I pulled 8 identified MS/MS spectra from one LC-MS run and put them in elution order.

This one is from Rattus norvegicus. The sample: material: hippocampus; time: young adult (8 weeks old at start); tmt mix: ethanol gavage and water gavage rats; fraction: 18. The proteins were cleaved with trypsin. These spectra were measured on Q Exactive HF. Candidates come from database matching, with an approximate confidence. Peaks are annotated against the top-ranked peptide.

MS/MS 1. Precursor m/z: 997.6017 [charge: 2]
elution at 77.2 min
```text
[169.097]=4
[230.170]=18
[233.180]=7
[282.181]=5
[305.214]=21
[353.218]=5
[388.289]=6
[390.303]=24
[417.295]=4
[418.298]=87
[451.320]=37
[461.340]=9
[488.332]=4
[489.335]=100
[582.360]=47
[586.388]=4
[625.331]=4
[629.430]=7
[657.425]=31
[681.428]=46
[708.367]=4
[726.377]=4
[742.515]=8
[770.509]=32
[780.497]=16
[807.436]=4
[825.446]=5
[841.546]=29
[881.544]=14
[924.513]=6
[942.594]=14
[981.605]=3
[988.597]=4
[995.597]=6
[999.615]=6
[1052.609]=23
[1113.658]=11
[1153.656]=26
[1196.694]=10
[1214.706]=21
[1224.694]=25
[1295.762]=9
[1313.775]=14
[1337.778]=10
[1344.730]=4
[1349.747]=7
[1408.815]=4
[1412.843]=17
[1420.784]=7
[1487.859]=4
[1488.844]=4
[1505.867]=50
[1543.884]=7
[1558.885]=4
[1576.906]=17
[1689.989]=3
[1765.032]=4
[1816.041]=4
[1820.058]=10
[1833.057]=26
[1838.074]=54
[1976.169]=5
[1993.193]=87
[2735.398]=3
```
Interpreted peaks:
m/z 451.320: y1
m/z 582.360: y2
m/z 681.428: y3
m/z 780.497: y4
m/z 881.544: y5
m/z 995.597: y6
m/z 1052.609: y7
m/z 1153.656: y8
m/z 1224.694: y9
m/z 1337.778: y10
m/z 1408.815: y11
m/z 1505.867: y12
m/z 1576.906: y13
m/z 418.298: b1
m/z 489.335: b2
m/z 586.388: b3
m/z 657.425: b4
m/z 770.509: b5
m/z 841.546: b6
m/z 942.594: b7
m/z 999.615: b8
m/z 1113.658: b9
m/z 1214.706: b10
m/z 1313.775: b11
m/z 1412.843: b12
m/z 1543.884: b13
m/z 1487.859: y12-H2O
m/z 1488.844: y12-NH3
m/z 1558.885: y13-H2O
m/z 981.605: b8-H2O
m/z 1196.694: b10-H2O
m/z 1295.762: b11-H2O
m/z 390.303: a1
m/z 461.340: a2
m/z 629.430: a4
m/z 742.515: a5
m/z 988.597: parent-H2O 2+
m/z 169.097: AP internal
m/z 282.181: PAL internal
m/z 353.218: APAL internal
m/z 305.214: intact tag
Interpretation: (+304.21)-LAPALATGNTVVMK(+304.21) - 99%
Elemental formula: C77[13C]14H158N18[15N]4O24S | Taxon: Rattus norvegicus

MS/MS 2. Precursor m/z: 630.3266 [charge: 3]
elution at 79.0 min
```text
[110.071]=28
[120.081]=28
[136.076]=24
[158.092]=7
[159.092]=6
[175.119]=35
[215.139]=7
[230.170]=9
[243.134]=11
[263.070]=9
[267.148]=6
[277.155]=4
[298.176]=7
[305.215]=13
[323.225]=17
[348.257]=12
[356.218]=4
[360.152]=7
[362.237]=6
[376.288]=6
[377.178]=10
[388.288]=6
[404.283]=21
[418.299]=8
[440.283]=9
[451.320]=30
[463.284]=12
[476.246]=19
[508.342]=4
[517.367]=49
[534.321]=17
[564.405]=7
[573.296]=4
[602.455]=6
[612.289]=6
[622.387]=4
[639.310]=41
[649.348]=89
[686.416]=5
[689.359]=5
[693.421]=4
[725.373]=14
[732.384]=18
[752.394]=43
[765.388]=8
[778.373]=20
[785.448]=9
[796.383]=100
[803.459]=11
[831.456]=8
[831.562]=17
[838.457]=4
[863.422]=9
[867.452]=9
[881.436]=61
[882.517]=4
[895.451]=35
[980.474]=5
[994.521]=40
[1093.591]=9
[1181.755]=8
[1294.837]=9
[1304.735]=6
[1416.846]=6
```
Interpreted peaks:
m/z 175.119: y1
m/z 377.178: y3
m/z 476.246: y4
m/z 639.310: y5
m/z 752.394: y6
m/z 881.436: y7
m/z 994.521: y8
m/z 1093.591: y9
m/z 362.237: b1
m/z 463.284: b2
m/z 534.321: b3
m/z 649.348: b4
m/z 796.383: b5
m/z 895.451: b6
m/z 158.092: y1-NH3
m/z 360.152: y3-NH3
m/z 863.422: y7-H2O
m/z 732.384: b5-CH4SO
m/z 778.373: b5-H2O
m/z 831.456: b6-CH4SO
m/z 867.452: a6
m/z 215.139: LE-CO internal
m/z 243.134: LE internal
m/z 263.070: DM(+15.99) internal
m/z 277.155: LY internal
m/z 356.218: LEL internal
m/z 136.076: Y immonium
m/z 305.215: intact tag
Interpretation: (+304.21)-GTADM(+15.99)VLELYVSDR - 99%
Elemental formula: C75[13C]7H134N18[15N]2O28S | Taxon: Rattus norvegicus

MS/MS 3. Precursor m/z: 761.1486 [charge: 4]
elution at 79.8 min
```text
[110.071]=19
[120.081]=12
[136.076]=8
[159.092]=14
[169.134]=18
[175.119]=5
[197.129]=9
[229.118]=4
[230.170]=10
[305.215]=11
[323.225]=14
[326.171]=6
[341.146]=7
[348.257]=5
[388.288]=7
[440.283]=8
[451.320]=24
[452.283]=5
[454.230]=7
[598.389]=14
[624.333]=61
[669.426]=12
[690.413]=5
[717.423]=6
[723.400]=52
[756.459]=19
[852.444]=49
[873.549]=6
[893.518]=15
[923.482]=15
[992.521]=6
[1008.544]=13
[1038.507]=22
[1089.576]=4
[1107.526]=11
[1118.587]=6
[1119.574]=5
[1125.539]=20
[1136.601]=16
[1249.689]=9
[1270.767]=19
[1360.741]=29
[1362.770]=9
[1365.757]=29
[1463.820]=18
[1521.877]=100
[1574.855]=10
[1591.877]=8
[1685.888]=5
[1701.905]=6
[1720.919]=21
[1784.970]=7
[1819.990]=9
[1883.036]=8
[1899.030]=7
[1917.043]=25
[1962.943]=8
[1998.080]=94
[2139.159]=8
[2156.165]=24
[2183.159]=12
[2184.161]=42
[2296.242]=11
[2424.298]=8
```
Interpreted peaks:
m/z 451.320: y1
m/z 598.389: y2
m/z 669.426: y3
m/z 756.459: y4
m/z 893.518: y5
m/z 1008.544: y6
m/z 1136.601: y7
m/z 1249.689: y8
m/z 1362.770: y9
m/z 1463.820: y10
m/z 1591.877: y11
m/z 1720.919: y12
m/z 1819.990: y13
m/z 1917.043: y14
m/z 452.283: b1
m/z 624.333: b3
m/z 723.400: b4
m/z 852.444: b5
m/z 923.482: b6
m/z 1038.507: b7
m/z 1125.539: b8
m/z 1118.587: y7-H2O
m/z 1119.574: y7-NH3
m/z 1574.855: y11-NH3
m/z 1899.030: y14-H2O
m/z 1107.526: b8-H2O
m/z 169.134: PV-CO internal
m/z 197.129: PV internal
m/z 229.118: VE internal
m/z 326.171: PVE internal
m/z 454.230: PVEQ internal
m/z 110.071: H immonium
m/z 120.081: F immonium
m/z 305.215: intact tag
Interpretation: (+304.21)-FGDVEADSPVEQTIIQDHSAFK(+304.21) - 99%
Elemental formula: C123[13C]14H211N29[15N]4O44 | Taxon: Rattus norvegicus

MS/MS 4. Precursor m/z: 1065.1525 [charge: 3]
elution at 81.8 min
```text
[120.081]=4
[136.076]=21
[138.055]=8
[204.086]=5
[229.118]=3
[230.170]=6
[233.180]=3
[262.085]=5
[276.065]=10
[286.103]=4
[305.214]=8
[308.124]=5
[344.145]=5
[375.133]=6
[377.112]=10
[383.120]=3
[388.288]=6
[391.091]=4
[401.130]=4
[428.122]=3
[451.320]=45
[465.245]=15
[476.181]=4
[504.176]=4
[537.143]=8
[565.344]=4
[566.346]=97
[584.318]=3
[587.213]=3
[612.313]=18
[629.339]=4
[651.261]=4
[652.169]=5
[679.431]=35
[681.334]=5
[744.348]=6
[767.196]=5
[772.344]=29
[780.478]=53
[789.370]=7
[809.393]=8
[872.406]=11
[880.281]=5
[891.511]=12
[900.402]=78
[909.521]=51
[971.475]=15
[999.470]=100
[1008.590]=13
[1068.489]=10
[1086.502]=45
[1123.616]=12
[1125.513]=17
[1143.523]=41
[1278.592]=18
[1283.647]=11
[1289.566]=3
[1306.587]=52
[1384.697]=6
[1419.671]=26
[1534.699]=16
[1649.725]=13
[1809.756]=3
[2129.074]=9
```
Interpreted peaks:
m/z 451.320: y1
m/z 566.346: y2
m/z 679.431: y3
m/z 780.478: y4
m/z 909.521: y5
m/z 1008.590: y6
m/z 1123.616: y7
m/z 1283.647: y8
m/z 1384.697: y9
m/z 465.245: b1
m/z 612.313: b2
m/z 772.344: b3
m/z 900.402: b4
m/z 999.470: b5
m/z 1086.502: b6
m/z 1143.523: b7
m/z 1306.587: b8
m/z 1419.671: b9
m/z 1534.699: b10
m/z 1649.725: b11
m/z 1809.756: b12
m/z 891.511: y5-H2O
m/z 1068.489: b6-H2O
m/z 1125.513: b7-H2O
m/z 1289.566: b8-NH3
m/z 584.318: a2
m/z 744.348: a3
m/z 872.406: a4
m/z 971.475: a5
m/z 1278.592: a8
m/z 229.118: LD internal
m/z 262.085: C(+57.02)T internal
m/z 276.065: DC(+57.02) internal
m/z 308.124: SGY internal
m/z 344.145: LDD internal
m/z 375.133: C(+57.02)DV internal
m/z 377.112: DC(+57.02)T internal
m/z 391.091: DDC(+57.02) internal
m/z 476.181: TC(+57.02)DV internal
m/z 504.176: LDDC(+57.02) internal
m/z 537.143: DC(+57.02)TC(+57.02) internal
m/z 120.081: F immonium
m/z 136.076: Y immonium
m/z 305.214: intact tag
Interpretation: (+304.21)-C(+57.02)FC(+57.02)QVSGYLDDC(+57.02)TC(+57.02)DVETIDK(+304.21) - 99%
Elemental formula: C121[13C]14H211N29[15N]4O47S4 | Taxon: Rattus norvegicus

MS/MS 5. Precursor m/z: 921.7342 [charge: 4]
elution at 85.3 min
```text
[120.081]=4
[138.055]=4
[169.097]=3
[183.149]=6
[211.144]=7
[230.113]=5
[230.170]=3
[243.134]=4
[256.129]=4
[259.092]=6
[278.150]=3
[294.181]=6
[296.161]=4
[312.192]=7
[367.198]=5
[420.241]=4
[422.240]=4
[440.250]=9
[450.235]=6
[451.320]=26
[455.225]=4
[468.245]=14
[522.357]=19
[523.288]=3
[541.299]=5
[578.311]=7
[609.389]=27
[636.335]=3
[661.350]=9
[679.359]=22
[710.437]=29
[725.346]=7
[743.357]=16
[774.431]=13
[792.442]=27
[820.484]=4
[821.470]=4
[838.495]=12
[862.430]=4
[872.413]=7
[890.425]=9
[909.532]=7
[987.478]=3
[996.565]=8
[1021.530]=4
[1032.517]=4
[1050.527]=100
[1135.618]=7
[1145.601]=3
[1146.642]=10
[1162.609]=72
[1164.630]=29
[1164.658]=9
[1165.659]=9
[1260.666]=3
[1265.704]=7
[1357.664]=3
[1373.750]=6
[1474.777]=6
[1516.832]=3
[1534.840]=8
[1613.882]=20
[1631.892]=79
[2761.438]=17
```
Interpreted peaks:
m/z 451.320: y1
m/z 522.357: y2
m/z 609.389: y3
m/z 710.437: y4
m/z 838.495: y5
m/z 909.532: y6
m/z 996.565: y7
m/z 1164.658: y9
m/z 1265.704: y10
m/z 1534.840: y13
m/z 1631.892: y14
m/z 420.241: b1
m/z 578.311: b3
m/z 679.359: b4
m/z 792.442: b5
m/z 1050.527: b7
m/z 1260.666: b9
m/z 1373.750: b10
m/z 820.484: y5-H2O
m/z 821.470: y5-NH3
m/z 1146.642: y9-H2O
m/z 1516.832: y13-H2O
m/z 1613.882: y14-H2O
m/z 661.350: b4-H2O
m/z 774.431: b5-H2O
m/z 1032.517: b7-H2O
m/z 1145.601: b8-H2O
m/z 169.097: PA internal
m/z 183.149: IP-CO internal
m/z 211.144: IP internal
m/z 230.113: TQ internal
m/z 243.134: LE internal
m/z 256.129: PAS internal
m/z 259.092: EE internal
m/z 278.150: PPT-H2O internal
m/z 294.181: PLT-H2O internal
m/z 296.161: PPT internal
m/z 312.192: PLT internal
m/z 367.198: PPTA internal
m/z 440.250: PLTQ internal
m/z 455.225: PASAQ internal
m/z 468.245: PPTAT internal
m/z 541.299: PLTQT internal
m/z 120.081: F immonium
m/z 1165.659: y9 isotope
Interpretation: (+304.21)-DSATLEEIPLTQTSDFPPTATPASAQTSAK(+304.21) - 99%
Elemental formula: C148[13C]14H261N35[15N]4O57 | Taxon: Rattus norvegicus

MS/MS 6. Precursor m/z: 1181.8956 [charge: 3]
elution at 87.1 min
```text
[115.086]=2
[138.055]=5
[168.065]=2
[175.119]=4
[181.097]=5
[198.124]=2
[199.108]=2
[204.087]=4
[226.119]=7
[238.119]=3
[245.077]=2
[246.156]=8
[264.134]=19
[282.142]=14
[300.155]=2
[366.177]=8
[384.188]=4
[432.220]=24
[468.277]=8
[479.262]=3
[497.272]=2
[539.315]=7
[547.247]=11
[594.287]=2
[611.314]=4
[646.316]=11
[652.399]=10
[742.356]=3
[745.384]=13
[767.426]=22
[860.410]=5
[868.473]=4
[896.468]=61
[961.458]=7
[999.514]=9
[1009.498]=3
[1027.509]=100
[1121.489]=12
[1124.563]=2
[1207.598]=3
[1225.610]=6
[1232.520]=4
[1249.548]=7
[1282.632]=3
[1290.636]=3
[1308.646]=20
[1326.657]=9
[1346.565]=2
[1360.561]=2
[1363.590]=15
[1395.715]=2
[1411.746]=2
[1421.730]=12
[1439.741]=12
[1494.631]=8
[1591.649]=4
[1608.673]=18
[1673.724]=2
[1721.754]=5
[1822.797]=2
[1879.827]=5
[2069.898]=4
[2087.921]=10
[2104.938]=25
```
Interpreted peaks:
m/z 175.119: y1
m/z 246.156: y2
m/z 432.220: y4
m/z 547.247: y5
m/z 646.316: y6
m/z 745.384: y7
m/z 860.410: y8
m/z 961.458: y9
m/z 1121.489: y10
m/z 1249.548: y11
m/z 1363.590: y12
m/z 1494.631: y13
m/z 1608.673: y14
m/z 1721.754: y15
m/z 1822.797: y16
m/z 1879.827: y17
m/z 2104.938: y19
m/z 468.277: b1
m/z 539.315: b2
m/z 652.399: b3
m/z 767.426: b4
m/z 896.468: b5
m/z 1027.509: b6
m/z 1124.563: b7
m/z 1225.610: b8
m/z 1326.657: b9
m/z 1439.741: b10
m/z 1232.520: y11-NH3
m/z 1346.565: y12-NH3
m/z 1591.649: y14-NH3
m/z 2087.921: y19-NH3
m/z 1009.498: b6-H2O
m/z 1207.598: b8-H2O
m/z 1308.646: b9-H2O
m/z 1421.730: b10-H2O
m/z 868.473: a5
m/z 999.514: a6
m/z 1411.746: a10
m/z 181.097: PT-H2O internal
m/z 198.124: PQ-CO internal
m/z 199.108: PT internal
m/z 226.119: PQ internal
m/z 245.077: DE internal
m/z 300.155: ALD internal
m/z 384.188: PQGT internal
m/z 497.272: PQGTI internal
m/z 611.314: PQGTIN internal
Interpretation: (+304.21)-YALDEMPTTLPQGTINMNQC(+57.02)TDVVDGEAR - 99%
Elemental formula: C142[13C]7H240N38[15N]2O53S3 | Taxon: Rattus norvegicus

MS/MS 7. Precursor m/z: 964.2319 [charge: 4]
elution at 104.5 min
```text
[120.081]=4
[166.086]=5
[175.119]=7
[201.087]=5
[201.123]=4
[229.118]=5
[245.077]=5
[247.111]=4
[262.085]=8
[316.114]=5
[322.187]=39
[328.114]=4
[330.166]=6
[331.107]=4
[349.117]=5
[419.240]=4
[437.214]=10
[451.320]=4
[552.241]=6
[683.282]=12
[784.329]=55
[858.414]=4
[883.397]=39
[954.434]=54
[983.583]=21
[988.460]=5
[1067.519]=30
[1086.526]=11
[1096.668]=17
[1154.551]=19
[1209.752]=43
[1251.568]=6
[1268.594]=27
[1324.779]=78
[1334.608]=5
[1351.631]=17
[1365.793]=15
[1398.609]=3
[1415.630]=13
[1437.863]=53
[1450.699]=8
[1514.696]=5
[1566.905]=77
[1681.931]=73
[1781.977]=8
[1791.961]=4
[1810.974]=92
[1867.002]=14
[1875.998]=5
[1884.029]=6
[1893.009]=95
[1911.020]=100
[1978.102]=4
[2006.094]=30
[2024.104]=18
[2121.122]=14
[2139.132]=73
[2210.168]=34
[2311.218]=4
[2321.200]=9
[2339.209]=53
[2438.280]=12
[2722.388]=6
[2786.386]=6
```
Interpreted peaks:
m/z 175.119: y1
m/z 322.187: y2
m/z 437.214: y3
m/z 552.241: y4
m/z 683.282: y5
m/z 784.329: y6
m/z 883.397: y7
m/z 954.434: y8
m/z 1067.519: y9
m/z 1154.551: y10
m/z 1268.594: y11
m/z 1415.630: y12
m/z 1514.696: y13
m/z 983.583: b3
m/z 1096.668: b4
m/z 1209.752: b5
m/z 1324.779: b6
m/z 1437.863: b7
m/z 1566.905: b8
m/z 1681.931: b9
m/z 1810.974: b10
m/z 1251.568: y11-NH3
m/z 1351.631: y12-CH4SO
m/z 1398.609: y12-NH3
m/z 1450.699: y13-CH4SO
m/z 201.087: AE internal
m/z 201.123: SL internal
m/z 229.118: DL internal
m/z 245.077: ED internal
m/z 247.111: VM(+15.99) internal
m/z 262.085: M(+15.99)N internal
m/z 316.114: DAE internal
m/z 330.166: TID internal
m/z 331.107: M(+15.99)NS-H2O internal
m/z 349.117: M(+15.99)NS internal
m/z 120.081: F immonium
Interpretation: (+304.21)-K(+304.21)MDLIDLEDETIDAEVM(+15.99)NSLAVTMDDFR - 99%
Elemental formula: C152[13C]14H271N35[15N]4O58S3 | Taxon: Rattus norvegicus

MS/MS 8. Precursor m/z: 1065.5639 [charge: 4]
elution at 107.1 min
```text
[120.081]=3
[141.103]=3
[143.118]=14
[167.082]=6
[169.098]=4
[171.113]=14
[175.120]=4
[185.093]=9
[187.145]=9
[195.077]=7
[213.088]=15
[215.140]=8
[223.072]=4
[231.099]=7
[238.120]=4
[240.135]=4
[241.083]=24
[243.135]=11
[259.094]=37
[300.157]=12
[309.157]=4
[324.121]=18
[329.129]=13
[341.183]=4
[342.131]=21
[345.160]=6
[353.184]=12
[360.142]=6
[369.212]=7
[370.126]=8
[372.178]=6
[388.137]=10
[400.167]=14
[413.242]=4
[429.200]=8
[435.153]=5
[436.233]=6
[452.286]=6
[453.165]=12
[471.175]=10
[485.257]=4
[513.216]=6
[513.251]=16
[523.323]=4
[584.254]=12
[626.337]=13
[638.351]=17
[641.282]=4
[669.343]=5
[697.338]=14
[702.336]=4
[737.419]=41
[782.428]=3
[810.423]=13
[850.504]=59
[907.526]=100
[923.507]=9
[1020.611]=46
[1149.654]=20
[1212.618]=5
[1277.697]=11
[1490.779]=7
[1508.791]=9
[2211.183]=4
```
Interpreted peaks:
m/z 175.120: y1
m/z 436.233: y3
m/z 702.336: y5
m/z 1212.618: y10
m/z 2211.183: y19
m/z 452.286: b1
m/z 523.323: b2
m/z 638.351: b3
m/z 737.419: b4
m/z 850.504: b5
m/z 907.526: b6
m/z 1020.611: b7
m/z 1149.654: b8
m/z 1508.791: b11
m/z 1490.779: b11-H2O
m/z 141.103: PA-CO internal
m/z 143.118: LG-CO internal
m/z 167.082: PS-H2O internal
m/z 169.098: PA internal
m/z 171.113: LG internal
m/z 185.093: PS internal
m/z 187.145: TL-CO internal
m/z 213.088: ET-H2O internal
m/z 215.140: TL internal
m/z 231.099: ET internal
m/z 241.083: EE-H2O internal
m/z 243.135: LE internal
m/z 259.094: EE internal
m/z 300.157: GLE internal
m/z 329.129: PAC(+57.02) internal
m/z 341.183: GSVP internal
m/z 342.131: EET-H2O internal
m/z 345.160: C(+57.02)AL internal
m/z 353.184: PSPA internal
m/z 360.142: EET internal
m/z 370.126: EEE-H2O internal
m/z 372.178: LEE internal
m/z 388.137: EEE internal
m/z 400.167: PAC(+57.02)A internal
m/z 413.242: LGLE internal
m/z 429.200: GLEE internal
m/z 513.216: PSPAC(+57.02) internal
m/z 513.251: PAC(+57.02)AL internal
m/z 584.254: PSPAC(+57.02)A internal
m/z 626.337: PAC(+57.02)ALL internal
m/z 120.081: F immonium
Interpretation: (+304.21)-FADVLGLEEETLGSVPSPAC(+57.02)ALLLLFPLTAQHENFR - 90%
Elemental formula: C188[13C]7H305N45[15N]2O57S | Taxon: Rattus norvegicus